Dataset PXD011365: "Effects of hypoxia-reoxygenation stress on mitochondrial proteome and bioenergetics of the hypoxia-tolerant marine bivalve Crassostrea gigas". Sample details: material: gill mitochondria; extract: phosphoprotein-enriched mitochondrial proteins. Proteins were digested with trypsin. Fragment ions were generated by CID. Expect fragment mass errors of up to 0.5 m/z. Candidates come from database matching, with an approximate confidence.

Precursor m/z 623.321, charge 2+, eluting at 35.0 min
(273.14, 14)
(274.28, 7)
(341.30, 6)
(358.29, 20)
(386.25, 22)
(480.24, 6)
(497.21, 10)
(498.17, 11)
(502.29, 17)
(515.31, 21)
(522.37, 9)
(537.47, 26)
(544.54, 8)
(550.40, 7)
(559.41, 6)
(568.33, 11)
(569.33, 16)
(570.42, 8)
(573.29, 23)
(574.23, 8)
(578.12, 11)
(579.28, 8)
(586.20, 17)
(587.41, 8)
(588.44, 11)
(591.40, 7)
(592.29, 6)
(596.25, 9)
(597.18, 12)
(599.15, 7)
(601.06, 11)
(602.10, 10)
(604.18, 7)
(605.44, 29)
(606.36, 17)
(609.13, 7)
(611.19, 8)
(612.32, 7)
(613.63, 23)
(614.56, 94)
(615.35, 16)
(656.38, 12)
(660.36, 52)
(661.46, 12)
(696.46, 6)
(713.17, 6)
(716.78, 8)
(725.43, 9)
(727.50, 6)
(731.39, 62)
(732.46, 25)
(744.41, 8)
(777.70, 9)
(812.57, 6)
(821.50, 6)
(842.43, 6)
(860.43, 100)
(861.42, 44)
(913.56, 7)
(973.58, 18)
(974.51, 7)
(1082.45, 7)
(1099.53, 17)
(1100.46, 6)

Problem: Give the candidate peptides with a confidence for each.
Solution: TGNIEASANQIK
Estimated confidence: 90%

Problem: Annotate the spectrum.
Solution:
273.14: b(3)
358.29: a(4)
386.25: b(4)
497.21: b(5)-H2O
498.17: b(5)-NH3
502.29: y(4)
515.31: b(5)
568.33: b(6)-H2O
569.33: b(6)-NH3
570.42: b(6)-NH3 iso1
573.29: y(5)
574.23: y(5) iso1
586.20: b(6)
614.56: p-H2O++
656.38: b(7)-NH3
660.36: y(6)
661.46: y(6) iso1
731.39: y(7)
732.46: y(7) iso1
744.41: b(8)
842.43: y(8)-H2O
860.43: y(8)
861.42: y(8) iso1
973.58: y(9)
974.51: y(9) iso1
1082.45: b(11)-NH3
1099.53: b(11)
1100.46: b(11) iso1

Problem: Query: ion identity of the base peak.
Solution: That's y(8) at m/z 860.43, in other words the last 8 residues (EASANQIK), charge 1+.

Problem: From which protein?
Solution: Uncharacterized protein (CGI_10003224, K1QJH7), residues 731 to 742 (not unique: other genes encoding it, 10).

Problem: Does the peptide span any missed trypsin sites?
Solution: Missed sites: 0.